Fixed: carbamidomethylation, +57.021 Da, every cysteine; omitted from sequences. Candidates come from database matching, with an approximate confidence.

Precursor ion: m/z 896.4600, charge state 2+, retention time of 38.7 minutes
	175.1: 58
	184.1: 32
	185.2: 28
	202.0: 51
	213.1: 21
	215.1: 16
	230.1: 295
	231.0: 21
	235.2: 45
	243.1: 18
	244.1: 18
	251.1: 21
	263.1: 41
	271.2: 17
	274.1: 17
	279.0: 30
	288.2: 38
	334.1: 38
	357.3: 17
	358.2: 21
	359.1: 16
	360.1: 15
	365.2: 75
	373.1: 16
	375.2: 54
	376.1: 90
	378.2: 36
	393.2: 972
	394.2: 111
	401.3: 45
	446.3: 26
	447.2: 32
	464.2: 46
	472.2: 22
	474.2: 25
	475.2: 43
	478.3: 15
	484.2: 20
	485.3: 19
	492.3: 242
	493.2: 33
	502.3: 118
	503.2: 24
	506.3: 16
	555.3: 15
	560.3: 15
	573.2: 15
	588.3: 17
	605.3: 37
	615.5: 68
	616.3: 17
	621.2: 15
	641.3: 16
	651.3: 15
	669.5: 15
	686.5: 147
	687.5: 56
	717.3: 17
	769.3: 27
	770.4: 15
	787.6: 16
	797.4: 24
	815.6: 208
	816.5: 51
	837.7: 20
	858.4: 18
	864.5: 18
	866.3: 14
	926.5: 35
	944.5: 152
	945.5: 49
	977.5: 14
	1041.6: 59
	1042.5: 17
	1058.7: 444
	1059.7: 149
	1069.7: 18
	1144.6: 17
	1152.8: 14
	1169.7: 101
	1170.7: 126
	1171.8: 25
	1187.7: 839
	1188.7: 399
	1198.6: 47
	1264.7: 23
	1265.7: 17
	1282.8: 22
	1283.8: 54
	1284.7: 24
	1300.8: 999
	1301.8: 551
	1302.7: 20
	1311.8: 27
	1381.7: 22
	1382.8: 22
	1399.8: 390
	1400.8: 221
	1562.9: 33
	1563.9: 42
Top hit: NDYVIENEEALTLLR (very high)
Mass error: +0.2 ppm
Matched intensity: 87%
Bond coverage: 13 of 14
Observed mass: 1790.905 Da
Residues the ladder does not order: N1-D2
Fragment matches: {"y1": 175.1, "a2": 202.0, "b2-NH3": 213.1, "b2": 230.1, "y2": 288.2, "a3": 365.2, "b3-H2O": 375.2, "b3-NH3": 376.1, "b3": 393.2, "b3 13C": 394.2, "y3": 401.3, "a4": 464.2, "b4-H2O": 474.2, "b4-NH3": 475.2, "b4": 492.3, "b4 13C": 493.2, "y4": 502.3, "y4 13C": 503.2, "b5": 605.3, "y5": 615.5, "y6": 686.5, "y6 13C": 687.5, "y7-H2O": 797.4, "y7": 815.6, "y7 13C": 816.5, "y8-H2O": 926.5, "y8": 944.5, "y8 13C": 945.5, "b8": 977.5, "y9-NH3": 1041.6, "y9-NH3 13C": 1042.5, "y9": 1058.7, "y9 13C": 1059.7, "y10-H2O": 1169.7, "y10-NH3": 1170.7, "y10-NH3 13C": 1171.8, "y10": 1187.7, "y10 13C": 1188.7, "y11-H2O": 1282.8, "y11-NH3": 1283.8, "y11-NH3 13C": 1284.7, "y11": 1300.8, "y11 13C": 1301.8, "y12-H2O": 1381.7, "y12-NH3": 1382.8, "y12": 1399.8, "y12 13C": 1400.8, "y13": 1562.9}

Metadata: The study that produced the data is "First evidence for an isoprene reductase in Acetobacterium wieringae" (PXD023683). An anaerobic enrichment culture dominated by Acetobacterium wieringae (with a minor Comamonas sp.) was grown on H2/bicarbonate with or without isoprene to find proteins involved in isoprene reduction to methylbutene. Label-free comparative metaproteomics of replicate cultures from both conditions was combined with metagenome-assembled genomes. Experimental condition: organism: enrichment culture (Acetobacterium wieringae and Comamonas sp.); material: cells; medium: H2/bicarbonate minimal medium; treatment: isoprene; time: 10 days. The protein sample was treated with trypsin for digestion. These are HCD spectra acquired on Orbitrap Fusion Lumos. Expect fragment mass errors of up to 0.5 m/z.